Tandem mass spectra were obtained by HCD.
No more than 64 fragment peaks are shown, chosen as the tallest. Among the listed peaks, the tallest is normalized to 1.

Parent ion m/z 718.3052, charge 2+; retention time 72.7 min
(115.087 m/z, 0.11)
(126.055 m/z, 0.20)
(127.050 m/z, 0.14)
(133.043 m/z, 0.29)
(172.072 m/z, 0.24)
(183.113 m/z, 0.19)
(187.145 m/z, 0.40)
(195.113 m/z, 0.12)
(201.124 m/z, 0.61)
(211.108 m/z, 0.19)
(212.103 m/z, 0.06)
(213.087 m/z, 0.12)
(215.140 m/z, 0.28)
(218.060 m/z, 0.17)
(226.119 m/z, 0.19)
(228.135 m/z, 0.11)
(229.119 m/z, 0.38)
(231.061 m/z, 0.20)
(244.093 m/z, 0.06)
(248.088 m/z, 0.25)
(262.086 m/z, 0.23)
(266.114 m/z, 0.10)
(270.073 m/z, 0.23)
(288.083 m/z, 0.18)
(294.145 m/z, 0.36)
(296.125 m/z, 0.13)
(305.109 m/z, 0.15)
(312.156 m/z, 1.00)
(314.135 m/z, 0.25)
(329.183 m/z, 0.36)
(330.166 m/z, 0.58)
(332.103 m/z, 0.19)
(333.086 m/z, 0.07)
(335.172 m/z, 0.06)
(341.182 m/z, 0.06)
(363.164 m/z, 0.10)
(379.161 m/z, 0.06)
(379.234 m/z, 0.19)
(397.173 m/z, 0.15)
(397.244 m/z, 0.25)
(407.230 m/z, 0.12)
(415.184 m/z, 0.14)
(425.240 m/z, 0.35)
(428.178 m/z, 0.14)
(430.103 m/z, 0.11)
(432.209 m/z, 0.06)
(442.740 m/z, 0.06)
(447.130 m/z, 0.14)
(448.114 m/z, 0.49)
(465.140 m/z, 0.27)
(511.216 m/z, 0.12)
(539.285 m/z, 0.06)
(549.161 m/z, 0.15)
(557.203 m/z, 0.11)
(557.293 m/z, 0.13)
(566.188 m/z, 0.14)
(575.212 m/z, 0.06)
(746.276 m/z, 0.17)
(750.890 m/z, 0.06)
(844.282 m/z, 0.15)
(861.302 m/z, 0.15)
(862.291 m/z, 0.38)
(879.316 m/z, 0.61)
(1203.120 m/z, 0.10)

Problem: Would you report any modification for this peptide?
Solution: Yes, this peptide carries carbamidomethylation on C10.

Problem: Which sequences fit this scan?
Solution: EVTINPDTTC(cam)GND, probability 99%

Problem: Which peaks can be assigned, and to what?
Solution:
- 133.043: imm. C(cam)
- 172.072: GN internal
- 187.145: TI-CO internal
- 201.124: a2
- 211.108: b2-H2O
- 212.103: NP internal
- 213.087: PD internal
- 215.140: TI internal
- 218.060: C(cam)G internal
- 228.135: IN internal
- 229.119: b2
- 231.061: y2-NH3
- 248.088: y2
- 262.086: TC(cam) internal
- 288.083: y3-NH3
- 296.125: PDT-H2O internal
- 305.109: y3
- 312.156: b3-H2O
- 314.135: PDT internal
- 329.183: TIN internal
- 330.166: b3
- 332.103: C(cam)GN internal
- 415.184: PDTT internal
- 425.240: b4-H2O
- 428.178: NPDT internal
- 447.130: y4-H2O
- 448.114: y4-NH3
- 465.140: y4
- 539.285: b5-H2O
- 549.161: y5-NH3
- 557.293: b5
- 566.188: y5
- 575.212: PDTTC(cam) internal
- 861.302: y8-H2O
- 862.291: y8-NH3
- 879.316: y8

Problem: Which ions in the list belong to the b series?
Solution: b2, b3 and b5.